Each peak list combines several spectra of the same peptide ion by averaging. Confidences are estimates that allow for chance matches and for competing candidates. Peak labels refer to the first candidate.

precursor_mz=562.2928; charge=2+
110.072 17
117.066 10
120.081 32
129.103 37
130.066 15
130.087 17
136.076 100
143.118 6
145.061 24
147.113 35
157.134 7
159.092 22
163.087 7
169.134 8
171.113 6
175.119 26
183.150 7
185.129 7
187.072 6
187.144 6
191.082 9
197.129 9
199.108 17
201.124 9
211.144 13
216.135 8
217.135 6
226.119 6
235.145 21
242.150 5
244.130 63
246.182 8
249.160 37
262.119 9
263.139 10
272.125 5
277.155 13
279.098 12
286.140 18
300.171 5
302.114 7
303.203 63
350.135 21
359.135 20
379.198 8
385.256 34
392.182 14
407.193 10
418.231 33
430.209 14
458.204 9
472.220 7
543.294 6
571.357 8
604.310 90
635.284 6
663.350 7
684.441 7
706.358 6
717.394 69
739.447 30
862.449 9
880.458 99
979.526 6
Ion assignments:
a2: 117.066
y1-H2O: 129.103
y1-NH3: 130.087
Y immonium: 136.076
b2: 145.061
y1: 147.113
W immonium: 159.092
a3: 216.135
b3-H2O: 226.119
int. VY-CO: 235.145
b3: 244.130
y2: 246.182
int. YI-CO: 249.160
int. VY: 263.139
int. DGV: 272.125
int. YI: 277.155
int. IW: 300.171
int. WD: 302.114
y3: 303.203
int. WDG: 359.135
a4: 379.198
b4: 407.193
y4: 418.231
int. WDGV: 458.204
int. IWDG: 472.220
y5: 604.310
b6: 706.358
y6: 717.394
y7-H2O: 862.449
y7: 880.458
y8: 979.526
Candidate: SGVYIWDGVK (confident, 99%)
Formula: C53H78N12O15
Theoretical neutral mass: 1122.5710 Da
Order taken from the database: S1-G2

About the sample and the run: The sample material stems from Escherichia coli. These are HCD spectra.